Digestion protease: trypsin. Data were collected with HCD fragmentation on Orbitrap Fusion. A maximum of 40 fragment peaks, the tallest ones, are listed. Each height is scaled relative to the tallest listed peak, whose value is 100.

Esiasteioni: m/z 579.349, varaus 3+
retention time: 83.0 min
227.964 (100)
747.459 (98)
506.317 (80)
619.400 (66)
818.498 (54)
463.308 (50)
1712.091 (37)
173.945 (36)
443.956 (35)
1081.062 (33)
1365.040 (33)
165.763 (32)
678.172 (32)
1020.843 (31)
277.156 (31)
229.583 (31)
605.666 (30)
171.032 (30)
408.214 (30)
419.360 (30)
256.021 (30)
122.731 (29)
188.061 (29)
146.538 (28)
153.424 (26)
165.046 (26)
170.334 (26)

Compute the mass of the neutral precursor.
1735.025 Da, from (m/z − 1.00728) × 3.

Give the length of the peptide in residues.
Length: 11 residues.

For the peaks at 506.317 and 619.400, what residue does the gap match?
Gap: 113.083 | Match: leucine or isoleucine (L/I) | Residue mass: 113.084

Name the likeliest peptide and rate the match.
1) (+229.16)-YLLQAINLDSK(+229.16), 0.99

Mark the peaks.
y2: 463.31
b2: 506.32
b3: 619.40
b4: 747.46
b5: 818.50

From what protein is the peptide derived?
FI04003p (CG1371-RA, B9EQR0), residues 279 to 289; it is shared, with other genes numbering 2.

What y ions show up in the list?
y2.

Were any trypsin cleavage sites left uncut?
Zero missed sites.

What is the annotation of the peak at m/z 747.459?
The peak at m/z 747.459 belongs to b4, i.e. the first 4 residues (YLLQ), charge 1+.